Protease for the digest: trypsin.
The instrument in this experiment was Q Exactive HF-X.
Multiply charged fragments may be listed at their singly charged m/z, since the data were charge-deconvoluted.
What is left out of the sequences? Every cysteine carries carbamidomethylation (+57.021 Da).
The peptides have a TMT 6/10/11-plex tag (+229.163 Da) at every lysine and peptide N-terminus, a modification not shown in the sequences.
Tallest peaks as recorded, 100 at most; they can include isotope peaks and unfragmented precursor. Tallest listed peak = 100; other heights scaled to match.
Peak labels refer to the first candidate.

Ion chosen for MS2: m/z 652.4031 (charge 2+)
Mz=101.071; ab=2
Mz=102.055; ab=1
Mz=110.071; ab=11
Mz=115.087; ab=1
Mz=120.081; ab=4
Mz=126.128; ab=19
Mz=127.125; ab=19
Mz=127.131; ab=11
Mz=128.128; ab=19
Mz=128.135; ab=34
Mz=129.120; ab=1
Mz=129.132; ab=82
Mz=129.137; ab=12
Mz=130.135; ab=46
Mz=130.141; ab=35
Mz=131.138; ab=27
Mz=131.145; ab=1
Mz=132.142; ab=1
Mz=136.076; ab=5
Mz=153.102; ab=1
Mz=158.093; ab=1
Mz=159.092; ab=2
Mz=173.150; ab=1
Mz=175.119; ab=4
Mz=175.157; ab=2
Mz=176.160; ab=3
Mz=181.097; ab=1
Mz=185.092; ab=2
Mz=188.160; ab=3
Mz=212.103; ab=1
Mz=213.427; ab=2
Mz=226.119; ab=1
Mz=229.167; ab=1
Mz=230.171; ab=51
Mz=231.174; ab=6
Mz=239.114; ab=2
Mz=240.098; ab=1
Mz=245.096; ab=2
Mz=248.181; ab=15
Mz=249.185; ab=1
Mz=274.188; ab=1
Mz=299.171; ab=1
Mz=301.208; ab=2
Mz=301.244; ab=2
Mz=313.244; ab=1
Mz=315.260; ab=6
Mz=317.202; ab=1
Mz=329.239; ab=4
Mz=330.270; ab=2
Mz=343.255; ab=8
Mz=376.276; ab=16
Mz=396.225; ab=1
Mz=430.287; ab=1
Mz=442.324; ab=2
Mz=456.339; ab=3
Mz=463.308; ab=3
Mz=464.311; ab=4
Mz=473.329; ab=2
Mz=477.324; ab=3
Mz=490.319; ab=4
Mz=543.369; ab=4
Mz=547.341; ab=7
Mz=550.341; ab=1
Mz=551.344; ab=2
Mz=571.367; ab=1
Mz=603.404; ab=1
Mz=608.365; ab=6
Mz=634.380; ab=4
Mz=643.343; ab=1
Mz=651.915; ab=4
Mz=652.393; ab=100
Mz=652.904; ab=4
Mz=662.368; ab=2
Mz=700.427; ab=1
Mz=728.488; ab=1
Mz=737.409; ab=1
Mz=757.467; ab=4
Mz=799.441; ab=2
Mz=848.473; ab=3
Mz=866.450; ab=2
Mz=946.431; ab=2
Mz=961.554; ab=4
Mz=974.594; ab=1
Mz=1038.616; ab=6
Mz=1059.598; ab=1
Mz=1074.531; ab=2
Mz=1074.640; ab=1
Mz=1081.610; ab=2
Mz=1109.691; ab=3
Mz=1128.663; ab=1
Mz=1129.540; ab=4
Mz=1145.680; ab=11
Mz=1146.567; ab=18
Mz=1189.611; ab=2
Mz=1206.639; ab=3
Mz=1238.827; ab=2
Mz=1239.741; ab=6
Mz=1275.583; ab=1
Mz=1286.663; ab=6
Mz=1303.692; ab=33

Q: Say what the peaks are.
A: 376.28: y1+; 490.32: y2+; 547.34: y3+; 662.37: y4+; 848.47: y6+; 961.55: y7+; 343.26: b1+; 456.34: b2+; 543.37: b3+; 757.47: b5+; 315.26: a1+; 230.17: whole tag; 126.13: tag reporter; 127.13: tag reporter; 127.13: tag reporter; 128.13: tag reporter; 128.14: tag reporter; 129.13: tag reporter; 129.14: tag reporter; 130.14: tag reporter; 130.14: tag reporter; 131.14: tag reporter; 131.15: tag reporter; 132.14: tag reporter M+1; 231.17: whole tag M+1

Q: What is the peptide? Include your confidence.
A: ILSVDGNK, probability 0.99

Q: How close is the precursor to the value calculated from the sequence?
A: The error is +0.3 ppm relative to the theoretical m/z of 652.4029.